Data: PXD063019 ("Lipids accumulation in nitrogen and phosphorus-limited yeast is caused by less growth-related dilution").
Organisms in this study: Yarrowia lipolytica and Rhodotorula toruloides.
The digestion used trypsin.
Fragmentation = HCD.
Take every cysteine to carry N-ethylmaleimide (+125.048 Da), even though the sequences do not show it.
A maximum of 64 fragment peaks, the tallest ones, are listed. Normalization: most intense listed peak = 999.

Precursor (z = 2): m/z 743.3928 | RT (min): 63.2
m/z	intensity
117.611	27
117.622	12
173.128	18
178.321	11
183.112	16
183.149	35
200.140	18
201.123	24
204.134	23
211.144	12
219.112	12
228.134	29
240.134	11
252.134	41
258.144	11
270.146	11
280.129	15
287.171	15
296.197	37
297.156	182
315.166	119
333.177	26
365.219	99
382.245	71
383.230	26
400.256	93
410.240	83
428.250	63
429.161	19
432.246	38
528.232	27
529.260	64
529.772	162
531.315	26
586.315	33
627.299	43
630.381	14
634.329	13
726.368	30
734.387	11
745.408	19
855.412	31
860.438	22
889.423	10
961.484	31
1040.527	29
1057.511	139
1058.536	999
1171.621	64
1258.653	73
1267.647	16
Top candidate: AGVSLPTDDVVVEGK (strong)
Modifications: none | Calculated mass: 1484.7722 Da | Bond coverage: 11 of 14 | Precursor neutral mass: 1484.771 Da
Explained peaks:
* 173.128 = internal SL-CO
* 183.112 = internal SL-H2O
* 183.149 = internal LP-CO
* 200.140 = a3
* 201.123 = internal SL
* 204.134 = y2
* 211.144 = internal LP
* 228.134 = b3
* 287.171 = a4
* 297.156 = b4-H2O
* 315.166 = b4
* 333.177 = y3
* 400.256 = a5
* 410.240 = b5-H2O
* 428.250 = b5
* 429.161 = internal PTDD
* 432.246 = y4
* 528.232 = internal PTDDV
* 529.772 = y10^2+
* 531.315 = y5
* 586.315 = y11^2+
* 627.299 = internal PTDDVV
* 630.381 = y6
* 734.387 = prec-H2O^2+
* 745.408 = y7
* 860.438 = y8
* 961.484 = y9
* 1040.527 = y10-H2O
* 1058.536 = y10
* 1171.621 = y11
* 1258.653 = y12